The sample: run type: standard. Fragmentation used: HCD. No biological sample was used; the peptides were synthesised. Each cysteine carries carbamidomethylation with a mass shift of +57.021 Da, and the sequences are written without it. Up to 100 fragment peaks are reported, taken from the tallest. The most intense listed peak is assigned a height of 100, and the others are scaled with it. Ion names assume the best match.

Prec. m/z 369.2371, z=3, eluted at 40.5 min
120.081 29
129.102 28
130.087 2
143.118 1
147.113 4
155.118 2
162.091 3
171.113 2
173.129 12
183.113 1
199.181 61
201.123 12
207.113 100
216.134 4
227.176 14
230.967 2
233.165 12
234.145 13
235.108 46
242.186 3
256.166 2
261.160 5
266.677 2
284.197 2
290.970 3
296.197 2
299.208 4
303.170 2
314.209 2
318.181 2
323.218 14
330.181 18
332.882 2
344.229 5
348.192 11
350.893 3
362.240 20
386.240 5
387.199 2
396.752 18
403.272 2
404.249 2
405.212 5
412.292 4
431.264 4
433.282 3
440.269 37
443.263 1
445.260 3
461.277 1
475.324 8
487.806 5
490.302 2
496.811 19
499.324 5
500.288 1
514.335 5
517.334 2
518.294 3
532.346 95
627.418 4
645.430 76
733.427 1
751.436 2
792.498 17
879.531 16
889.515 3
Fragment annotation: [(120.08, "imm. F"), (129.10, "y1-H2O"), (130.09, "y1-NH3"), (143.12, "int. LG-CO"), (147.11, "y1"), (171.11, "int. LG"), (173.13, "int. LS-CO"), (183.11, "int. LS-H2O"), (199.18, "a2"), (201.12, "int. LS"), (207.11, "int. SF-CO"), (216.13, "y2-H2O"), (227.18, "b2"), (233.17, "int. FL-CO"), (234.15, "y2"), (235.11, "int. SF"), (242.19, "int. IK"), (261.16, "int. FL"), (266.68, "y5^2"), (284.20, "int. LGI"), (296.20, "b3-H2O"), (299.21, "int. GIK"), (314.21, "b3"), (318.18, "int. FLG"), (323.22, "y6^2"), (330.18, "int. LSF-H2O"), (344.23, "y3-H2O"), (348.19, "int. LSF"), (362.24, "y3"), (386.24, "int. GIKS"), (396.75, "y7^2"), (405.21, "int. SFLG"), (412.29, "int. LGIK"), (431.26, "y8-H2O^2"), (433.28, "a4"), (440.27, "y8^2"), (443.26, "b4-H2O"), (461.28, "b4"), (475.32, "y4"), (487.81, "y9-H2O^2"), (496.81, "y9^2"), (514.34, "y5-H2O"), (532.35, "y5"), (627.42, "y6-H2O"), (645.43, "y6"), (792.50, "y7"), (879.53, "y8")]
Hits:
#1 ILSFLGIKSK - almost certain
Calculated mass: 1104.6907 Da | Precursor mass error: -1.1 ppm | Backbone bonds with an ion: 9 of 9 | Order not fixed by the main ion series: none